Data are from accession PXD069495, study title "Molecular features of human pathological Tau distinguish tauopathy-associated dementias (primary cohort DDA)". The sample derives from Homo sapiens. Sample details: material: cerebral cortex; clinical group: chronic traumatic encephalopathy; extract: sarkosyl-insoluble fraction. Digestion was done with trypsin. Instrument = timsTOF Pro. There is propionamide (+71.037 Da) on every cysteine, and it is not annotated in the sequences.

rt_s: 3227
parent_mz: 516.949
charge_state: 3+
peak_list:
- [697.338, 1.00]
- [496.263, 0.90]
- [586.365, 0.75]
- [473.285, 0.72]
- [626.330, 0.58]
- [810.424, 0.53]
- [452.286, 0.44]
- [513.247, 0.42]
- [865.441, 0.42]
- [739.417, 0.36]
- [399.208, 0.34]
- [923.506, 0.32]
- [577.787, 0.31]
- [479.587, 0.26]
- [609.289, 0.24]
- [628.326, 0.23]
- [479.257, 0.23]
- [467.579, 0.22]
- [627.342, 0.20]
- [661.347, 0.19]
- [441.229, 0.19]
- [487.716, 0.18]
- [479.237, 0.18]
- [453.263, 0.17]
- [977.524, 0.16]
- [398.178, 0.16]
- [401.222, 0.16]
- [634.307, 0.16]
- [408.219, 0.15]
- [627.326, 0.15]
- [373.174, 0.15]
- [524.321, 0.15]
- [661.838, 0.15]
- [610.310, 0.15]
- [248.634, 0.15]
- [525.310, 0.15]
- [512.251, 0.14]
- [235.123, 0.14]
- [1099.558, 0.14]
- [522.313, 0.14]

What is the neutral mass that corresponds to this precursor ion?
The value is 1547.825 Da, the product of (m/z − 1.00728) and 3.

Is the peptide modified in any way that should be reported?
No.

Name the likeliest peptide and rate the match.
  LPQICLLSNPHSR (confidence 0.99)

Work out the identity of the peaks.
* 248.634 = y4^2
* 399.208 = y3
* 401.222 = int ICL
* 452.286 = b4
* 479.237 = y4-NH3
* 479.257 = y12^3
* 479.587 = y12^3+i
* 496.263 = y4
* 513.247 = int PQIC
* 610.310 = y5
* 626.330 = b5
* 661.347 = y11-NH3^2
* 697.338 = y6
* 739.417 = b6
* 810.424 = y7
* 923.506 = y8